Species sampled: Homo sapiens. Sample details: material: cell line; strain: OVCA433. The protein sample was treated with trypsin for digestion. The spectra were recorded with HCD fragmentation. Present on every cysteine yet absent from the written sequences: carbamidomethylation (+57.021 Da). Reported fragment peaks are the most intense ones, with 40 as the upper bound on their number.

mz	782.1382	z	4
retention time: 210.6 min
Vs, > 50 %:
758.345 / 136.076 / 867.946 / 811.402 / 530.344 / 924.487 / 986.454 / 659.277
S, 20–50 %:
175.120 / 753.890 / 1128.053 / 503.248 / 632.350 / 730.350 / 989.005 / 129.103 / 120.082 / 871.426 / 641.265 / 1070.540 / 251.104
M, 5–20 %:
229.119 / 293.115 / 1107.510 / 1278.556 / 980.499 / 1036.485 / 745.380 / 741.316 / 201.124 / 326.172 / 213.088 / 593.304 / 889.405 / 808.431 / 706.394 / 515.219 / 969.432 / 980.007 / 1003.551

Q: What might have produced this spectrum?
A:
* (carb)-RAEDGSVIDYELIDQDARDLYDAGVKR (99%)

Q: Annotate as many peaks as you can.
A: 136.076 imm. Y, 175.120 y1, 201.124 internal ID-CO, 229.119 internal ID, 293.115 internal YE, 515.219 b4, 530.344 y5, 632.350 y11++, 641.265 b6-H2O, 659.277 b6, 730.350 a7, 741.316 b7-NH3, 745.380 y13-NH3++, 753.890 y13++, 758.345 b7, 808.431 y7, 811.402 y14++, 867.946 y15++, 871.426 b8, 924.487 y16++, 969.432 b9-NH3, 980.007 y17-H2O++, 980.499 y17-NH3++, 986.454 b9, 989.005 y17++, 1036.485 b18-H2O++, 1070.540 y18++, 1128.053 y19++, 1278.556 b11

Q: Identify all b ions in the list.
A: b4, b6, b7, b8, b9 and b11.

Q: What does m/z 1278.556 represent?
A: The ion b11 accounts for m/z 1278.556: the first 11 residues (RAEDGSVIDYE), charge 1+.